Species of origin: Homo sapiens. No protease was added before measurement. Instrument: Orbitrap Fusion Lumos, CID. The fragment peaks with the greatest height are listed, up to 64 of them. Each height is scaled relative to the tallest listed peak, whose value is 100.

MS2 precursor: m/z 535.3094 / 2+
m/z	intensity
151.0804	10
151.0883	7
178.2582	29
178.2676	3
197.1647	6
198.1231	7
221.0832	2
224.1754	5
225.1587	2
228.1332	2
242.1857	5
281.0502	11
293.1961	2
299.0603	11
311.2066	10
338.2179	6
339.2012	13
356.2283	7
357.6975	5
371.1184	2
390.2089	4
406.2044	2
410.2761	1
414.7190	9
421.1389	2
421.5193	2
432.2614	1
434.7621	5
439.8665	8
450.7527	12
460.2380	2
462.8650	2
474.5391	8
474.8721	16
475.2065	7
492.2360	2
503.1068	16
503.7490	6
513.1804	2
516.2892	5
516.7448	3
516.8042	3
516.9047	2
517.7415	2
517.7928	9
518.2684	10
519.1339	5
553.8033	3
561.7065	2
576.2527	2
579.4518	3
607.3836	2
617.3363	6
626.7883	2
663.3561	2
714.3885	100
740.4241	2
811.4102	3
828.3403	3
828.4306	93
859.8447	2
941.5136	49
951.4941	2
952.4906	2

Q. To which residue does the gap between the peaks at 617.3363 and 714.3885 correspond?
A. The separation is 97.0522, consistent with proline (P) at residue mass 97.0528.

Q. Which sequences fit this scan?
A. KINPVQQSR, high

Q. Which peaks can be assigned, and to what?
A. 224.1754 [b2-H2O+], 225.1587 [b2-NH3+], 228.1332 [internal IN], 242.1857 [b2+], 338.2179 [b3-H2O+], 339.2012 [b3-NH3+], 356.2283 [b3+], 357.6975 [y6++], 390.2089 [y3+], 406.2044 [y7-NH3++], 414.7190 [y7++], 518.2684 [y4+], 617.3363 [y5+], 714.3885 [y6+], 811.4102 [y7-NH3+], 828.4306 [y7+], 941.5136 [y8+]

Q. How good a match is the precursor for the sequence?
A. Calculated m/z: 535.3093; error: +0.2 ppm.

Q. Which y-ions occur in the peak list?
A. y3, y4, y5, y6, y7 and y8.

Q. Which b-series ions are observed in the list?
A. b2 and b3.